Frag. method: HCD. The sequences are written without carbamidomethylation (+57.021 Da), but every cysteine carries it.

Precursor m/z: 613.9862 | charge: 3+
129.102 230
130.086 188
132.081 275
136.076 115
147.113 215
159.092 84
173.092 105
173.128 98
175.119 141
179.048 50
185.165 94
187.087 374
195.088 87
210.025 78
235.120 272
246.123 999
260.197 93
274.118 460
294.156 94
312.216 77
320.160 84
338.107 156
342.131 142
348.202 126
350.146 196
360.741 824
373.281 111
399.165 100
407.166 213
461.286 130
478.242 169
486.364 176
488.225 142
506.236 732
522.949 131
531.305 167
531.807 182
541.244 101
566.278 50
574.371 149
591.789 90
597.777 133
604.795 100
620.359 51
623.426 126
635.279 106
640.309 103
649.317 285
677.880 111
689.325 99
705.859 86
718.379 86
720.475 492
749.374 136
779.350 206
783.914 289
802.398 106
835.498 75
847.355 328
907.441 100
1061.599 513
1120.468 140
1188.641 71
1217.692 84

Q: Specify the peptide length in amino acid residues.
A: Residues: 16.

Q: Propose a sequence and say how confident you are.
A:
1. SWPDHGVPEDPHLLLK 99%

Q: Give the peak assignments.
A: 147.11 is y1, 260.20 is y2, 373.28 is y3, 486.36 is y4, 623.43 is y5, 312.22 is y5²⁺, 720.48 is y6, 360.74 is y6²⁺, 835.50 is y7, 1061.60 is y9, 531.31 is y9²⁺, 1217.69 is y11, 677.88 is y12²⁺, 783.91 is y14²⁺, 522.95 is y14³⁺, 274.12 is b2, 779.35 is b7, 1120.47 is b10, 129.10 is y1-H2O, 130.09 is y1-NH3, 246.12 is a2, 195.09 is internal-HG, 235.12 is internal-PH, 294.16 is internal-HGV, 342.13 is internal-PED, 348.20 is internal-PHL, 350.15 is internal-PDH, 399.17 is internal-WPD, 407.17 is internal-PDHG, 461.29 is internal-PHLL, 506.24 is internal-PDHGV, 574.37 is internal-PHLLL, 689.33 is internal-PEDPHL, 159.09 is immonium W, 531.81 is y9²⁺ 13C